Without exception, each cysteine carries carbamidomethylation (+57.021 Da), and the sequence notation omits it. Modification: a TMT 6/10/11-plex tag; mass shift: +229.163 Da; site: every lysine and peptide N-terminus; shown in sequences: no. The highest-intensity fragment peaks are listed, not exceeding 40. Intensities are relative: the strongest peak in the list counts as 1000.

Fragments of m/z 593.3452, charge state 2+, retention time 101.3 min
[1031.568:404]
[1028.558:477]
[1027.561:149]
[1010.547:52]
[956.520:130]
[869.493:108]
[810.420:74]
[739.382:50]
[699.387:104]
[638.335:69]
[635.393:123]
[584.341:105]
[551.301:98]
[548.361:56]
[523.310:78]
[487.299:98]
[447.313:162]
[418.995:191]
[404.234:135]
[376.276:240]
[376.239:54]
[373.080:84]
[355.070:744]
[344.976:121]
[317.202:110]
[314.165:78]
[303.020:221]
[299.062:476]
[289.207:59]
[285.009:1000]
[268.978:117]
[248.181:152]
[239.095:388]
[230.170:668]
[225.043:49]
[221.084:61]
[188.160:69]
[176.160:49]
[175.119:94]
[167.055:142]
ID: SSFSTAK (very strong)
PTMs: only the fixed ones
Bonds covered: 6 of 6
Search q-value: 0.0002
Protein match: Mucin-6 (MUC6, Q6W4X9)
Taxon: Homo sapiens
Interpreted peaks: 230.170 is intact tag | 289.207 is a1 | 317.202 is b1 | 376.239 is a2 | 376.276 is y1 | 404.234 is b2 | 447.313 is y2 | 523.310 is a3 | 548.361 is y3 | 551.301 is b3 | 584.341 is precursor-H2O^2 | 635.393 is y4 | 638.335 is b4 | 739.382 is b5 | 810.420 is b6 | 869.493 is y6

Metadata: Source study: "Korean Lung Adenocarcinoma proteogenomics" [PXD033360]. Organism(s): Homo sapiens. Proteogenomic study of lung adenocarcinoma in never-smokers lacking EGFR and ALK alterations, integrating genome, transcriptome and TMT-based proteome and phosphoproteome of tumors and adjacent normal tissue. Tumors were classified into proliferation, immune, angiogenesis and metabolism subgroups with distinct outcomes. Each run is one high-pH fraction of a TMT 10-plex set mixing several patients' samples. enzyme=trypsin. Instrument: Q Exactive; fragmentation: HCD.